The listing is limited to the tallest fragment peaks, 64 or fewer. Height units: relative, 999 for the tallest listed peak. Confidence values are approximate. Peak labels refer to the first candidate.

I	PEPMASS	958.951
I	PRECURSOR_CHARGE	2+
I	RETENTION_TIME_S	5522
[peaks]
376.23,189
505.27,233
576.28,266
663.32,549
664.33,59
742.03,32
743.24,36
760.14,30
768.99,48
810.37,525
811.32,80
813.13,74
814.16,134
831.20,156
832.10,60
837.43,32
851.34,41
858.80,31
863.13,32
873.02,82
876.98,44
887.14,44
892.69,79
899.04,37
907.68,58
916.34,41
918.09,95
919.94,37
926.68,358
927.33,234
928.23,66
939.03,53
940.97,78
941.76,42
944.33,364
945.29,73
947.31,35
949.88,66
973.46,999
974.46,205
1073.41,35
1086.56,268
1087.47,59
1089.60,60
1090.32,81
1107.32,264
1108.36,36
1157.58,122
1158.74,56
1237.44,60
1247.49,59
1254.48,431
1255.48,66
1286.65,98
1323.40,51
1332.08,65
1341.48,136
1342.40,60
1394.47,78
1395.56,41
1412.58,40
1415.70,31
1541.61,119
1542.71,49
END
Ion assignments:
376.23 y(1) +K(+229.16)
505.27 y(2) +E
576.28 y(3) +A
663.32 y(4) +S
810.37 y(5) +F
973.46 y(6) +Y
1086.56 y(7) +I
1157.58 y(8) +A
1286.65 y(9) +E
1415.70 y(10) +E
837.43 y(12)++ +EE
760.14 b(6)
831.20 b(7) +A
944.33 b(8) +I
1107.32 b(9) +Y
1254.48 b(10) +F
1341.48 b(11) +S
1412.58 b(12) +A
1541.61 b(13) +E
743.24 b(6)-NH3
814.16 b(7)-NH3
927.33 b(8)-NH3
1090.32 b(9)-NH3
1237.44 b(10)-NH3
1323.40 b(11)-H2O
1394.47 b(12)-H2O
916.34 a(8)
949.88 parent-H2O++
664.33 y(4) iso1
811.32 y(5) iso1
832.10 b(7) iso1
928.23 b(8)-NH3 iso1
945.29 b(8) iso1
974.46 y(6) iso1
1087.47 y(7) iso1
1108.36 b(9) iso1
1158.74 y(8) iso1
1255.48 b(10) iso1
1342.40 b(11) iso1
1542.71 b(13) iso1
Shortlist:
1. NEEEEEAIYFSAEK(+229.16), near certain
Elemental formula: C81[13C]4H126N17[15N]O32
Calculated monoisotopic mass: 1915.8890 Da
Cleavages seen: 11 of 13
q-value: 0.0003
Protein: Stromal interaction molecule 2 (STIM2, Q9P246)
Location: 573-586
Neutral mass: 1915.887 Da
Residues the ladder does not order: N1-E2

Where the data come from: The sample material stems from Homo sapiens. Chemoproteomic target identification for a tau-aggregate clearing compound: SH-SY5Y cells were treated with photoaffinity/alkyne probe compounds with or without excess competitor compound, and probe-labelled proteins were enriched and quantified by TMT multiplexing. The study aims to find the protein targets (e.g. ER thioredoxin-domain proteins) that mediate tau aggregate clearance. Sample details: strain: SH-SY5Y; material: cell lysate; extract: streptavidin enrichment of probe-labelled proteins. Protease: trypsin. Setup: Orbitrap Fusion Lumos, CID. Fragments were measured at unit resolution, so match them within 0.5 m/z.